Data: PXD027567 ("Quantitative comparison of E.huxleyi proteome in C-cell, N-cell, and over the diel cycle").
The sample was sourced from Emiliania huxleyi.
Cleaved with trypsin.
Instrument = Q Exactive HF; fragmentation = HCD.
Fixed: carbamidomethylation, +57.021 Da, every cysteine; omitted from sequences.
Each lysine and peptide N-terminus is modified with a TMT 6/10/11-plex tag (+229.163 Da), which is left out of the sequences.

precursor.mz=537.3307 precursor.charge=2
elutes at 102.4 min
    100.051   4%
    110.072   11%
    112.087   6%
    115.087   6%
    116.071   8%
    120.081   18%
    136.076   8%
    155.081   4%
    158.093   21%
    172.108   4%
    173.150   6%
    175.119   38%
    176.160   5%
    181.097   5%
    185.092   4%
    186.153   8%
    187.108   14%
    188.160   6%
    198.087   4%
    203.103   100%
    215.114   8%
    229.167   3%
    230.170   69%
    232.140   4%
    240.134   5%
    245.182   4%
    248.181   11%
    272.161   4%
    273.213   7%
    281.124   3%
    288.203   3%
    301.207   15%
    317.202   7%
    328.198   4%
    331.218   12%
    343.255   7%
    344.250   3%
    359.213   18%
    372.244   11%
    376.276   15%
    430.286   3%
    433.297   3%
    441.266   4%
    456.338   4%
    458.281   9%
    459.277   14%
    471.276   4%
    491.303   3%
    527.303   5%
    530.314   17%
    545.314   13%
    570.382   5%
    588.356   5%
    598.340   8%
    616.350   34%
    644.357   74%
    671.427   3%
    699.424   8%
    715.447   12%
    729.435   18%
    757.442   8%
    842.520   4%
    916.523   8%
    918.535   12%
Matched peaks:
112.087,imm R-NH3
158.093,y1-NH3+
175.119,y1+
215.114,y2-NH3+
230.170,tag ion
232.140,y2+
317.202,b1+
328.198,y3-NH3+
430.286,b2+
527.303,b3-H2O+
545.314,b3+
588.356,a4+
598.340,b4-H2O+
616.350,b4+
729.435,b5+
842.520,b6+
Candidates, best first:
1) SLDALLGR - 99%
PTMs: only the fixed ones
Calculated monoisotopic mass: 1072.6443 Da
Precursor error: +2.3 ppm
Explained intensity: 32%